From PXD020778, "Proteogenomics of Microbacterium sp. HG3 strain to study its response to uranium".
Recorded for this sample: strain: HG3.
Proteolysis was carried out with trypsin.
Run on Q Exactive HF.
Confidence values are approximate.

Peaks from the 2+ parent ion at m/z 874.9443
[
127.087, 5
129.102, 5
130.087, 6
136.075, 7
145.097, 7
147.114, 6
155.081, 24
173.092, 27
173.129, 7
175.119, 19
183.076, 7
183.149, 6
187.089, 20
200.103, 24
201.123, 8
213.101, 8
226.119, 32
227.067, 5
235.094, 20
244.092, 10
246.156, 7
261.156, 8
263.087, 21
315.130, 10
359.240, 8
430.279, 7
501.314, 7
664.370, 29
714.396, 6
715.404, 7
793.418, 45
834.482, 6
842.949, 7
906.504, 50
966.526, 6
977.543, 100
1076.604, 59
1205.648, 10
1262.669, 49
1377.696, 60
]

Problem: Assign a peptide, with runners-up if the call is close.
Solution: ATAQDGEVALEYAALAR
Chance of being right: 0.99

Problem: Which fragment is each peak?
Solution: 136.075 (immonium Y); 145.097 (a(2)); 155.081 (b(2)-H2O); 173.092 (b(2)); 175.119 (y(1)); 200.103 (internal AQ); 226.119 (b(3)-H2O); 244.092 (internal QD); 246.156 (y(2)); 315.130 (internal AQD); 359.240 (y(3)); 430.279 (y(4)); 501.314 (y(5)); 664.370 (y(6)); 793.418 (y(7)); 906.504 (y(8)); 977.543 (y(9)); 1076.604 (y(10)); 1205.648 (y(11)); 1262.669 (y(12)); 1377.696 (y(13))